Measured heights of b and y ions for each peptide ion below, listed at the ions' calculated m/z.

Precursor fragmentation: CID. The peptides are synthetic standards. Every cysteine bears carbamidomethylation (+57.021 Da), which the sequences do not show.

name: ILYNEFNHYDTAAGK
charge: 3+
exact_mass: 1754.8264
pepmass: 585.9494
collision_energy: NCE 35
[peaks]
    173.608/1 y4++
    204.134/2 y2
    224.132/1 y5++
    227.175/81 b2
    275.171/1 y3
    281.645/1 y6++
    346.208/3 y4
    363.177/1 y7++
    390.239/8 b3
    431.706/6 y8++
    447.256/10 y5
    488.728/12 y9++
    504.282/9 b4
    516.251/2 b8++
    562.262/54 y10++
    562.283/54 y6
    626.783/26 y11++
    633.324/5 b5
    655.296/4 b10++
    683.805/74 y12++
    725.346/6 y7
    741.338/1 b12++
    765.336/999 y13++
    780.393/3 b6
    805.368/5 b14++
    821.878/205 y14++
    862.405/3 y8
    894.436/1 b7
    976.448/2 y9
    1031.495/1 b8
    1123.517/1 y10
    1194.558/1 b9
    1252.559/1 y11
    1309.585/1 b10
END

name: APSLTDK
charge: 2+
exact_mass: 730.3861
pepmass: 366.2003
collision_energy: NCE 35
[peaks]
    147.113/27 y1
    169.097/180 b2
    256.129/17 b3
    262.140/11 y2
    282.155/23 y5++
    330.682/999 y6++
    369.213/1 b4
    470.261/6 b5
    476.271/32 y4
    563.304/423 y5
    585.288/30 b6
    660.356/73 y6
END

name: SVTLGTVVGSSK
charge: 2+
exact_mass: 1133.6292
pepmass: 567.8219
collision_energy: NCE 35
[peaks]
    187.108/154 b2
    234.145/45 y2
    288.155/185 b3
    321.177/219 y3
    339.195/3 y7++
    378.198/356 y4
    401.239/178 b4
    424.248/4 y9++
    458.261/70 b5
    474.772/697 y10++
    477.267/330 y5
    524.306/14 y11++
    559.309/958 b6
    576.335/115 y6
    658.377/108 b7
    677.383/225 y7
    734.404/999 y8
    757.445/145 b8
    814.467/157 b9
    847.488/264 y9
    901.499/54 b10
    948.536/872 y10
    988.531/20 b11
END

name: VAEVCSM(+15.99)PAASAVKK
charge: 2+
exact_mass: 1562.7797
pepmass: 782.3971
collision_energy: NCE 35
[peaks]
    275.208/57 y2
    300.155/166 b3
    374.276/44 y3
    386.240/11 y8++
    399.224/85 b4
    445.313/55 y4
    459.758/9 y9++
    503.273/10 y10++
    532.345/181 y5
    559.254/68 b5
    583.289/115 y11++
    603.382/140 y6
    632.823/446 y12++
    646.286/31 b6
    674.420/35 y7
    697.344/294 y13++
    732.863/127 y14++
    771.472/999 y8
    793.322/56 b7
    890.375/10 b8
    918.508/158 y9
    961.412/40 b9
    1005.540/374 y10
    1032.449/78 b10
    1119.481/28 b11
    1165.570/495 y11
    1190.518/33 b12
    1264.639/81 y12
    1289.586/91 b13
    1393.681/15 y13
    1417.681/24 b14
    1464.719/2 y14
END

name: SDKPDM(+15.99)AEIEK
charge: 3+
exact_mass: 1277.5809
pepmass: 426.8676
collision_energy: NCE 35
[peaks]
    147.113/112 y1
    166.084/8 b3++
    195.123/10 y3++
    203.066/227 b2
    259.645/20 y4++
    272.124/56 b5++
    276.155/62 y2
    295.163/77 y5++
    331.161/56 b3
    345.642/411 b6++
    368.681/126 y6++
    381.160/155 b7++
    389.239/450 y3
    426.194/5 y7++
    428.214/1 b4
    445.682/90 b8++
    474.721/221 y8++
    502.224/53 b9++
    518.282/395 y4
    538.768/999 y9++
    543.241/106 b5
    566.745/164 b10++
    589.319/676 y5
    596.282/373 y10++
    690.276/76 b6
    736.355/27 y6
    761.313/33 b7
    851.382/4 y7
    890.356/34 b8
    948.434/17 y8
    1003.440/6 b9
END

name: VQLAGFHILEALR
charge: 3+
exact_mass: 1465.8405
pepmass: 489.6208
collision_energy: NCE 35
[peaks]
    175.119/16 y1
    180.124/1 y3++
    228.134/117 b2
    288.203/5 y2
    301.187/8 y5++
    341.218/39 b3
    359.240/38 y3
    377.206/43 b7++
    412.255/56 b4
    426.259/24 y7++
    433.748/70 b8++
    469.277/9 b5
    488.283/1 y4
    490.290/1 b9++
    499.793/10 y8++
    528.303/55 y9++
    554.811/7 b10++
    563.822/204 y10++
    590.330/6 b11++
    601.367/81 y5
    616.345/6 b6
    620.364/999 y11++
    646.872/5 b12++
    684.393/72 y12++
    714.451/15 y6
    753.404/10 b7
    851.510/5 y7
    866.488/6 b8
    979.572/1 b9
    1055.600/2 y9
    1126.637/1 y10
    1179.652/1 b11
END

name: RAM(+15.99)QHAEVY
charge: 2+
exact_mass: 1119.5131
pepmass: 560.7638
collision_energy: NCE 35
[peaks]
    182.081/25 y1
    228.146/2 b2
    252.123/1 b4++
    281.150/59 y2
    320.653/63 b5++
    356.171/113 b6++
    375.181/14 b3
    410.192/7 y3
    420.693/999 b7++
    447.195/14 y7++
    470.227/922 b8++
    481.229/9 y4
    482.713/2 y8++
    503.239/26 b4
    618.288/14 y5
    640.298/85 b5
    711.336/84 b6
    746.347/2 y6
    840.378/82 b7
    893.382/2 y7
    939.447/6 b8
    964.419/1 y8
END

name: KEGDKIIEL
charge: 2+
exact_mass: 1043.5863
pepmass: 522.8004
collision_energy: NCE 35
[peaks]
    258.145/65 b2
    261.145/169 y2
    308.207/2 y5++
    315.166/23 b3
    336.190/11 b6++
    374.229/89 y3
    392.732/147 b7++
    394.232/19 y7++
    430.193/219 b4
    457.253/999 b8++
    487.313/64 y4
    558.288/116 b5
    615.408/167 y5
    671.372/302 b6
    730.435/18 y6
    784.456/902 b7
    787.456/374 y7
    913.499/165 b8
    916.499/628 y8
END

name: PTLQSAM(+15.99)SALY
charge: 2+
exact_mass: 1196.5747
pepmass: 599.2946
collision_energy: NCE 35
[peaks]
    182.081/364 y1
    199.108/42 b2
    295.165/267 y2
    312.192/68 b3
    366.202/28 y3
    440.250/220 b4
    453.234/213 y4
    527.282/131 b5
    671.307/186 y6
    745.355/164 b7
    758.339/125 y7
    832.387/37 b8
    886.398/248 y8
    903.424/750 b9
    999.482/77 y9
    1016.508/999 b10
    1100.529/3 y10
END

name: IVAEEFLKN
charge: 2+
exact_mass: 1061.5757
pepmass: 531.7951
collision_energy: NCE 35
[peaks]
    213.160/217 b2
    261.156/135 y2
    261.158/135 y4++
    284.197/48 b3
    374.240/49 y3
    390.200/2 y6++
    413.239/39 b4
    425.719/34 y7++
    465.768/224 b8++
    475.253/23 y8++
    521.308/60 y4
    542.282/29 b5
    650.351/70 y5
    689.350/90 b6
    779.393/94 y6
    802.435/490 b7
    850.430/999 y7
    930.529/863 b8
    949.499/46 y8
END

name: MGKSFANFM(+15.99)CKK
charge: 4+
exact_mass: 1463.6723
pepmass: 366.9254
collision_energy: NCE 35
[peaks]
    138.108/1 y2++
    147.113/2 y1
    159.086/1 b3++
    189.069/1 b2
    202.602/1 b4++
    218.123/1 y3++
    275.208/2 y2
    276.136/2 b5++
    281.800/1 y6+++
    291.641/3 y4++
    305.479/4 y7+++
    311.655/5 b6++
    317.164/4 b3
    354.502/2 y8+++
    383.512/4 y9+++
    404.196/2 b4
    422.196/29 y6++
    426.211/8 y10+++
    435.238/5 y3
    440.196/29 b11+++
    442.210/8 b8++
    445.218/999 y11+++
    457.715/33 y7++
    531.249/10 y8++
    551.265/1 b5
    574.765/82 y9++
    582.274/2 y4
    595.743/1 b10++
    622.302/1 b6
    638.812/1 y10++
    729.342/1 y5
    736.345/1 b7
    843.385/1 y6
    914.422/1 y7
    1061.491/1 y8
END

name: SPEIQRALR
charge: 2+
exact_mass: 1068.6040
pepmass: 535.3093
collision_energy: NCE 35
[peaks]
    175.119/579 y1
    185.092/95 b2
    258.174/8 y4++
    288.203/245 y2
    314.135/248 b3
    322.204/42 y5++
    356.193/39 b6++
    359.240/198 y3
    378.746/885 y6++
    391.711/999 b7++
    427.219/111 b4
    443.267/709 y7++
    491.793/268 y8++
    515.341/236 y4
    555.277/81 b5
    643.400/97 y5
    711.378/149 b6
    756.484/66 y6
    782.416/439 b7
    885.526/27 y7
    895.500/793 b8
    982.579/5 y8
END

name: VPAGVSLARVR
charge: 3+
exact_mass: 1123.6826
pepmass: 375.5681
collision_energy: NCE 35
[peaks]
    137.597/1 y2++
    175.119/19 y1
    197.128/73 b2
    251.166/2 y4++
    268.166/14 b3
    274.187/1 y2
    307.708/3 y5++
    325.187/7 b4
    351.224/19 y6++
    400.759/19 y7++
    424.255/3 b5
    426.259/2 b9++
    429.269/131 y8++
    430.288/39 y3
    464.788/998 y9++
    475.793/3 b10++
    501.326/1 y4
    511.287/2 b6
    513.314/999 y10++
    614.410/1 y5
    624.372/1 b7
    701.442/1 y6
    800.510/1 y7
    851.510/1 b9
    857.532/1 y8
END